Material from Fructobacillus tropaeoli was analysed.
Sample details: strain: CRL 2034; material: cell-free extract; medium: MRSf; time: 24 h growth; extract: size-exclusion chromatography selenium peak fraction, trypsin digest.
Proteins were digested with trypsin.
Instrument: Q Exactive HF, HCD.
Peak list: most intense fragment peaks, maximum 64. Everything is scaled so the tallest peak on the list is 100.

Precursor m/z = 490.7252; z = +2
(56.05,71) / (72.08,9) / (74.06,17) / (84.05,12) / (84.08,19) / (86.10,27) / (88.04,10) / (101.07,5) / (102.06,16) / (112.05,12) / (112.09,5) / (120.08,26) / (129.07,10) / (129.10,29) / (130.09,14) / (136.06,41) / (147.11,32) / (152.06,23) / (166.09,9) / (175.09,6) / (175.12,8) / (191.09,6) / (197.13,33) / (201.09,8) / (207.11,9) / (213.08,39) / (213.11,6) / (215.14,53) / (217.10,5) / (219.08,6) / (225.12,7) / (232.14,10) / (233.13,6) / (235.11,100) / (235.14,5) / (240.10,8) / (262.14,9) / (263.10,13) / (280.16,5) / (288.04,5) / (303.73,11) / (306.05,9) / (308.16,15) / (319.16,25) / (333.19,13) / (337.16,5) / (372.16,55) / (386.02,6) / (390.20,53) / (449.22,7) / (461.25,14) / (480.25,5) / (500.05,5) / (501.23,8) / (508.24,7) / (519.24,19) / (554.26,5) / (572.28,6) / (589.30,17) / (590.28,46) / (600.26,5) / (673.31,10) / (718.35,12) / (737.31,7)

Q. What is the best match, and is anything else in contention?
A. {"DFEQQTGR": "fairly confident"}

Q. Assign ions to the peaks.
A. imm T = 74.06, imm E-H2O = 84.05, a1 = 88.04, imm Q = 101.07, imm E = 102.06, imm R-NH3 = 112.09, imm F = 120.08, y1 = 175.12, y2 = 232.14, a2 = 235.11, b2 = 263.10, y3 = 333.19, y4 = 461.25, y5-NH3 = 572.28, y5 = 589.30, y6 = 718.35
Probable co-eluting peptide: ELM[Oxidation]AEAGDK [z=2] - y1 = 147.11, y2 = 262.14, y3 = 319.16, y4 = 390.20, y5 = 519.24, y6 = 590.28, y7 = 737.31